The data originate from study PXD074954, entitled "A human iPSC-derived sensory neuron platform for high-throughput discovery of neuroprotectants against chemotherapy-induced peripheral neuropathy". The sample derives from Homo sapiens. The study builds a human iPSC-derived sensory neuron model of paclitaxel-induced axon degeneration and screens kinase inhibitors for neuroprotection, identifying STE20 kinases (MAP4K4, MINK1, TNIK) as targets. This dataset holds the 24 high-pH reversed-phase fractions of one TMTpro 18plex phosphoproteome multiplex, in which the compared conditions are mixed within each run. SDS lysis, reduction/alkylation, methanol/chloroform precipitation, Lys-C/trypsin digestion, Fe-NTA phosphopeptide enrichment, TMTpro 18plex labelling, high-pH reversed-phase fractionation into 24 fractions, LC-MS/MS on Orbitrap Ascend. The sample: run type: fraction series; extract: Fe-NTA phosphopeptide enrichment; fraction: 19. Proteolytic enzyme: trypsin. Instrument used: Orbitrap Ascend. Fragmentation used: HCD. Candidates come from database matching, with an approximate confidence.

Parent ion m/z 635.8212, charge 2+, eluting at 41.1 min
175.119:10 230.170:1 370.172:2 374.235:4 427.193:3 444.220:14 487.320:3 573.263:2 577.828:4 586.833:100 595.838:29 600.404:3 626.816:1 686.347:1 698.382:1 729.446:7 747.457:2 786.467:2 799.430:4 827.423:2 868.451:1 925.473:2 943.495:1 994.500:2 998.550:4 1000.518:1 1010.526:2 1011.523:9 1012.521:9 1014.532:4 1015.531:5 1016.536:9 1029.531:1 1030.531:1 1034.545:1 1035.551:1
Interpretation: [+304.2071]-S[+79.9663]LIEGPDR
Estimated probability: 99%
Next best: none found
Formula: C45[13C]7H89N12[15N]2O20P
Explained intensity: 64%
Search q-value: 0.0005
Order taken from the database: G5-D7
What each peak is: 175.12 is y1 | 444.22 is y4 | 573.26 is y5 | 686.35 is y6 | 799.43 is y7 | 698.38 is b3 | 827.42 is b4 | 370.17 is y3-NH3 | 427.19 is y4-NH3 | 487.32 is b2-H3PO4 | 600.40 is b3-H3PO4 | 729.45 is b4-H3PO4 | 786.47 is b5-H3PO4 | 998.55 is b7-H3PO4 | 586.83 is parent-H3PO4^2 | 626.82 is parent-H2O^2